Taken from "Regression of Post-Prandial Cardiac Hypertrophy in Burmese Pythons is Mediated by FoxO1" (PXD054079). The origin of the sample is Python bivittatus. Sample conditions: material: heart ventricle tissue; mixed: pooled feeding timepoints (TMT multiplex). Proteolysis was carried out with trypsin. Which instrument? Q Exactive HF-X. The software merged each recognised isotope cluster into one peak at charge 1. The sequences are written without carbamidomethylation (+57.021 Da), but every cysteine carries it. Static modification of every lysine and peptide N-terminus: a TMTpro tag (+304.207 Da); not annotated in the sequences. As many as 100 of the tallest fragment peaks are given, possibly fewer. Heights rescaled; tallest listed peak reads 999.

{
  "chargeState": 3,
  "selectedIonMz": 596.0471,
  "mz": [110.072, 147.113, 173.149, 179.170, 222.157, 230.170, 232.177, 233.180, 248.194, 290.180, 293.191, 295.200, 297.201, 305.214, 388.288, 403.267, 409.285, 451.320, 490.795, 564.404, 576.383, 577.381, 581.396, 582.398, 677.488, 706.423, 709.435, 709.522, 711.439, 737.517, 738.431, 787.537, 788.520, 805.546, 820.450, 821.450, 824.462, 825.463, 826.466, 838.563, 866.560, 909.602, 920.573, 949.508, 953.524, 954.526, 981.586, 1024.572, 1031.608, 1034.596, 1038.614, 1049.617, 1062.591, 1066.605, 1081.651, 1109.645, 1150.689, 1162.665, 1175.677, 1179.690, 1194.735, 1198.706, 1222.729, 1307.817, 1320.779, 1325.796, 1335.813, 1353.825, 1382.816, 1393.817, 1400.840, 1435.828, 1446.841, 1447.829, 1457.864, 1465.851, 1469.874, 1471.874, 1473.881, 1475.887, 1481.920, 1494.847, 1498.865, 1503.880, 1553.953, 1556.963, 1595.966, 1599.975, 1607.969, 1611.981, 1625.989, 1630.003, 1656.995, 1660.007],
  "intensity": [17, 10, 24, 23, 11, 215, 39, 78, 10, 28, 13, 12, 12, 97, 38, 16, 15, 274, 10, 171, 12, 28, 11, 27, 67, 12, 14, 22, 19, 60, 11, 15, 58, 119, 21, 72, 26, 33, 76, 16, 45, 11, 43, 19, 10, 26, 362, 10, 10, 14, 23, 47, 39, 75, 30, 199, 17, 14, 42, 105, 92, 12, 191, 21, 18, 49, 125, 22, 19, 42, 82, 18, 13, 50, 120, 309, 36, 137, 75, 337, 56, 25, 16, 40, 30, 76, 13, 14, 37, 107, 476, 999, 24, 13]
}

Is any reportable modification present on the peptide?
None to report.

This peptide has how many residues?
It contains 7 residues.

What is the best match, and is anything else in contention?
KEDQLLK (confidence 99%)

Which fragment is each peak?
tag ion 305.214
y1 451.320
y2 564.404
y3 677.488
a1 709.522
b1 737.517
y4-H2O 787.537
y4-NH3 788.520
y4 805.546
a2 838.563
b2 866.560
y5 920.573
b3 981.586
y6-H2O 1031.608
y6 1049.617
a4 1081.651
b4 1109.645
a5 1194.735
b5 1222.729
a6 1307.817
b6 1335.813

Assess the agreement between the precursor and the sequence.
The calculated value is m/z 596.0467, and the resulting error is +0.7 ppm.